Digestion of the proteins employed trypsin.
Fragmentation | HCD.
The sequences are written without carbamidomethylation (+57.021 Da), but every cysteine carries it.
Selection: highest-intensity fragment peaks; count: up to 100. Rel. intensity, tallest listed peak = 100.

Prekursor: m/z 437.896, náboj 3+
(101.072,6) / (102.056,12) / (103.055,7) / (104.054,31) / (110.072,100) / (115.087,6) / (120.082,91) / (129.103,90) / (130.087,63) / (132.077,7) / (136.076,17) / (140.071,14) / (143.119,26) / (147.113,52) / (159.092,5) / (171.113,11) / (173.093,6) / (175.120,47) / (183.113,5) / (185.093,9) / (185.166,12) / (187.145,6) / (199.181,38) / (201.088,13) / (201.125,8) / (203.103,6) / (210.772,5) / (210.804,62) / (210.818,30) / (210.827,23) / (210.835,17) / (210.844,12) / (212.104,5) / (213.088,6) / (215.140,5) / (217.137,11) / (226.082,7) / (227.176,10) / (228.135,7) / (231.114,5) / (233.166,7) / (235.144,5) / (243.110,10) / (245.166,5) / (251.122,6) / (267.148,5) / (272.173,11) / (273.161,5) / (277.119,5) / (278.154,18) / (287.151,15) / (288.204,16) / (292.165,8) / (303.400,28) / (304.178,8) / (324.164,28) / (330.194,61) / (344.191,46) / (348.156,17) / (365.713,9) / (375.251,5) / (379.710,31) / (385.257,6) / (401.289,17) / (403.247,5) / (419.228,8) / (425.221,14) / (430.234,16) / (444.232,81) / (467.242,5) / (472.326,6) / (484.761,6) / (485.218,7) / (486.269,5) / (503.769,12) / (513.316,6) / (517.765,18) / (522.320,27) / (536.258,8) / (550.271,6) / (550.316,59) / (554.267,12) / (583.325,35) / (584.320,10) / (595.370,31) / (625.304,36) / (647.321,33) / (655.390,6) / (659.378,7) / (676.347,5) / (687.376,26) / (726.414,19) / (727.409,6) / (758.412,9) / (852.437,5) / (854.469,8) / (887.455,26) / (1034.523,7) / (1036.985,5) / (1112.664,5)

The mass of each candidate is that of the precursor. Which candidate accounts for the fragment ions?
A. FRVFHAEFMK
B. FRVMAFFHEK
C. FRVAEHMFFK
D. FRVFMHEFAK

A

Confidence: 99%
Annotation: 147.113 = y1+ | 278.154 = y2+ | 425.221 = y3+ | 554.267 = y4+ | 625.304 = y5+ | 304.178 = b2+ | 403.247 = b3+ | 550.316 = b4+ | 687.376 = b5+ | 344.191 = b5++ | 758.412 = b6+ | 379.710 = b6++ | 887.455 = b7+ | 444.232 = b7++ | 1034.523 = b8+ | 517.765 = b8++ | 129.103 = y1-H2O+ | 130.087 = y1-NH3+ | 536.258 = y4-H2O+ | 287.151 = b2-NH3+ | 267.148 = b4-NH3++ | 375.251 = a3+ | 522.320 = a4+ | 659.378 = a5+ | 173.093 = AE-CO internal | 201.088 = AE internal | 277.119 = EF internal | 348.156 = AEF internal | 485.218 = FHAE internal | 102.056 = E immonium | 104.054 = M immonium | 110.072 = H immonium | 120.082 = F immonium